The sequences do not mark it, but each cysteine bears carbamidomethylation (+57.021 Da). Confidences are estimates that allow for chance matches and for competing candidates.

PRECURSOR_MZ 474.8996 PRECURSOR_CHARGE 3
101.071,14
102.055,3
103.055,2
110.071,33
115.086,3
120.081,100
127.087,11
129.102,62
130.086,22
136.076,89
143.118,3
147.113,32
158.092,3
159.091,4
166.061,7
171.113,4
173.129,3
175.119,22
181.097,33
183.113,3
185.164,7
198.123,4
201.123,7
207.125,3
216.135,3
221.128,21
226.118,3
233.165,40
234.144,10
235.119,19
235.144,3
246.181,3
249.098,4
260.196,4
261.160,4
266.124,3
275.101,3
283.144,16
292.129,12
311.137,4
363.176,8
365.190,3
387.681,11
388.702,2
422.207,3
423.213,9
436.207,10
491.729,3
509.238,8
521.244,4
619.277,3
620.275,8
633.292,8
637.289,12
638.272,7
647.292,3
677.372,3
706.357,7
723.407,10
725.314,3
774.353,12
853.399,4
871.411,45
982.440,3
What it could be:
1. LFYQPHQSGMSK 0.99
Modified residues: none; Calculated monoisotopic mass: 1421.6762 Da; Share of listed intensity explained: 73%; From protein: Ubiquitin-like modifier-activating enzyme 5 (DPMN_185405, A0A9D4DKB6); Organism: Dreissena polymorpha; Observed mass: 1421.677 Da; Order not fixed by the main ion series: L1-F2, Y3-Q4, H6-Q7, G9-M10
Fragment ions: 101.071 (imm. Q) | 110.071 (imm. H) | 120.081 (imm. F) | 129.102 (y1-18) | 130.086 (y1-17) | 136.076 (imm. Y) | 147.113 (y1) | 198.123 (int. QP-28) | 207.125 (int. PH-28) | 216.135 (y2-18) | 226.118 (int. QP) | 233.165 (a2) | 234.144 (y2) | 235.119 (int. PH) | 261.160 (b2) | 266.124 (int. HQ) | 283.144 (int. FY-28) | 292.129 (int. YQ) | 311.137 (int. FY) | 363.176 (int. QPH) | 387.681 (y7^2) | 422.207 (y4) | 436.207 (y8^2) | 491.729 (y9-17^2) | 509.238 (y5) | 521.244 (b9-17^2) | 620.275 (y6-17) | 638.272 (int. PHQSGM) | 774.353 (y7) | 853.399 (y8-18) | 871.411 (y8) | 982.440 (y9-17)

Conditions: The sample derives from Dreissena polymorpha. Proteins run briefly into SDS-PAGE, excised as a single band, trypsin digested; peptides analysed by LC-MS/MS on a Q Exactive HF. For digestion, trypsin was used.